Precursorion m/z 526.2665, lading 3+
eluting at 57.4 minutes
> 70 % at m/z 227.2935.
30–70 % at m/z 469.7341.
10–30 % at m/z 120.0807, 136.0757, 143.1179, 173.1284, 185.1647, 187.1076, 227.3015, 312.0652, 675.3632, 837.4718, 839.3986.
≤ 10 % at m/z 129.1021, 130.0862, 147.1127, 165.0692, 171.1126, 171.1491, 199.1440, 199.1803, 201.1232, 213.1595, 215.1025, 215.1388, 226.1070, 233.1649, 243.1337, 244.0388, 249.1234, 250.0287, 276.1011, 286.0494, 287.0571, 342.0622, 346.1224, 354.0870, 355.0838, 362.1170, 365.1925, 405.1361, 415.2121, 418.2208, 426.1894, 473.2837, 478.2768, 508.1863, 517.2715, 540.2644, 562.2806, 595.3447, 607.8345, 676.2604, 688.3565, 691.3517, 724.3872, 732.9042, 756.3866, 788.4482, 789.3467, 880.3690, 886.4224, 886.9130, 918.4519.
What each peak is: 147.1127 y1; 415.2121 y3; 562.2806 y4; 675.3632 y5; 788.4482 y6; 607.8345 y10²⁺; 276.1011 b2; 676.2604 b6; 789.3467 b7; 129.1021 y1-H2O; 130.0862 y1-NH3; 120.0807 imm. F
Candidate peptides:
1. M[+15.9949]QSPTDILLFHMK - fairly confident
Monoisotopic mass: 1575.7789 Da
Mass error: -0.8 ppm
Intensity explained: 15%
Cleavages seen: 8 of 12
Protein match: Collagen alpha-2(VI) chain (COL6A2, P12110)
Position in protein: 59-71
Taxon: Homo sapiens
Residues the ladder does not order: M1-Q2, P4-D6, H11-M12

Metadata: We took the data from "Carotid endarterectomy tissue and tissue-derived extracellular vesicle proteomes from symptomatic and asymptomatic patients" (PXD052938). This one is from Homo sapiens. Protein digestion was performed with trypsin. Fragment spectra were generated by HCD and measured on Orbitrap Exploris 480.